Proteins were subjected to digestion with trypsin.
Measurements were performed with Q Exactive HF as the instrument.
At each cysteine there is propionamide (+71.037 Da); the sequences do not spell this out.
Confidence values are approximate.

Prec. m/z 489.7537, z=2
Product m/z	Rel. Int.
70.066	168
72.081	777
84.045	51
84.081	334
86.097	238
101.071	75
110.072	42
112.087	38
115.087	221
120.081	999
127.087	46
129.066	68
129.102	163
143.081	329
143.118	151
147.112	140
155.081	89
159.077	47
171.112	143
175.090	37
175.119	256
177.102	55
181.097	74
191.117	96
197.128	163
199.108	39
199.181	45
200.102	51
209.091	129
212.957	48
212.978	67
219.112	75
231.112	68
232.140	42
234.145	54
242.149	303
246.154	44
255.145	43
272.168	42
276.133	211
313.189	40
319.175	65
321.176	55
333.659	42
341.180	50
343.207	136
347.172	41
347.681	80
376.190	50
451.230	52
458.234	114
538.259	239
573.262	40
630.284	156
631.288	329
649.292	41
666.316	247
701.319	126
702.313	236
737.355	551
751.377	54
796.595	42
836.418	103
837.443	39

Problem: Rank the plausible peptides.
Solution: AAVAQSFER (prob. 99%)

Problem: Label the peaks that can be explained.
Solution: 175.119 [y1] | 451.230 [y3] | 538.259 [y4] | 666.316 [y5] | 333.659 [y5(2+)] | 737.355 [y6] | 836.418 [y7] | 143.081 [b2] | 242.149 [b3] | 313.189 [b4] | 649.292 [y5-NH3] | 115.087 [a2] | 143.118 [internal AV-CO] | 171.112 [internal AV] | 200.102 [internal AQ] | 72.081 [V immonium] | 84.045 [E-H2O immonium] | 101.071 [Q immonium] | 112.087 [R-NH3 immonium] | 120.081 [F immonium]

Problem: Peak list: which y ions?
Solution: y1, y3, y4, y5, y6 and y7.

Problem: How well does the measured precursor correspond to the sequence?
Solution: Using the theoretical m/z of 489.7538, one obtains an error of -0.2 ppm.

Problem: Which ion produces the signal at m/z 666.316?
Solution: The signal at m/z 666.316 is annotated y5: the last 5 residues (QSFER), charge 1+.

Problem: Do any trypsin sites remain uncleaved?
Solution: None were missed.